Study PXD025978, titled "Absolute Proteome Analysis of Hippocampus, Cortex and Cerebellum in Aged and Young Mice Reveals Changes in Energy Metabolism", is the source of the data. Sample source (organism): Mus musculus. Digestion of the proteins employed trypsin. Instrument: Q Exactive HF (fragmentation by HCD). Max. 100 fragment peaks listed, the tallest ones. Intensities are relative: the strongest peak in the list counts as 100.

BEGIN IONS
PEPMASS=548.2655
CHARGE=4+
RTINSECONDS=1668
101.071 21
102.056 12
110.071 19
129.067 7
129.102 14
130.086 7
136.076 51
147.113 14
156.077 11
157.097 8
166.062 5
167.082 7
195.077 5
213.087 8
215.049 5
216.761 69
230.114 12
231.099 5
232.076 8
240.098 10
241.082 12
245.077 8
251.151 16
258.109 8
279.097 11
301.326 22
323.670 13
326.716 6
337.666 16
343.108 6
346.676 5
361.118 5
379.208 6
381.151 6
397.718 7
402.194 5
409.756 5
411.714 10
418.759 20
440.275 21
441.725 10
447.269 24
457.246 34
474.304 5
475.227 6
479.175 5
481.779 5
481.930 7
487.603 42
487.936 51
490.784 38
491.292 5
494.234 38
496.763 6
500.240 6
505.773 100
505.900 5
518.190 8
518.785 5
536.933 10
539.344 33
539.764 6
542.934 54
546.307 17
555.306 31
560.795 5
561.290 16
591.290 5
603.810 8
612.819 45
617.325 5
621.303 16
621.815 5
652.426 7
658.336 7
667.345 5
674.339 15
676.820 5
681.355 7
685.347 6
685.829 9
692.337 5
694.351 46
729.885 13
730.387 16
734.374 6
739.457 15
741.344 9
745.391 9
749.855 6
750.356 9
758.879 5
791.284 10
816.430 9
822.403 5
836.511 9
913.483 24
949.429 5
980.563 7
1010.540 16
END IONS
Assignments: y1 +K (147.113), y5 (617.325), y7 +AG (745.391), y8 +A (816.430), y9 +P (913.483), y9^2+ (457.246), y10 +P (1010.540), y10^2+ (505.773), y12^2+ +CQ (621.303), y13^2+ +E (685.829), y14^2+ +Q (749.855), y14^3+ (500.240), b2 +LH (251.151), b3 +Q (379.208), b4 +D (494.234), b5 +P (591.290), b6 +T (692.337), b6^2+ (346.676), b8 +QE (949.429), b8^2+ (475.227), y1-H2O (129.102), y1-NH3 (130.086), y10-H2O^2+ (496.763), y11-H2O^2+ (560.795), y11-NH3^2+ (561.290), y13-H2O^2+ (676.820), y14-NH3^2+ (741.344), b6-H2O^2+ (337.666), b7-NH3^2+ (402.194), internal-QEC-H2O (343.108), internal-QEC (361.118), internal-HQD (381.151), Imm-Q (101.071), Imm-E (102.056), Imm-H (110.071), y14^2+ 13C (750.356)
Leading candidate: LHQDPTQECQPPAAGDRQAK
Posterior probability: 99%
Mods: none; Chemical formula: C90H144N30O32S; Precursor error: +2.1 ppm; Explained intensity: 34%; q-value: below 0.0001; Species: Mus musculus; Measured neutral mass: 2189.033 Da
Looks chimeric with: QEYDESGPSIVHRK, charge 3, m/z 548.94; its peaks: b2 (258.109), y3 (440.275), y4 (539.344), y5 (652.426), y6 (739.457), y7 (836.511), y9 (980.563)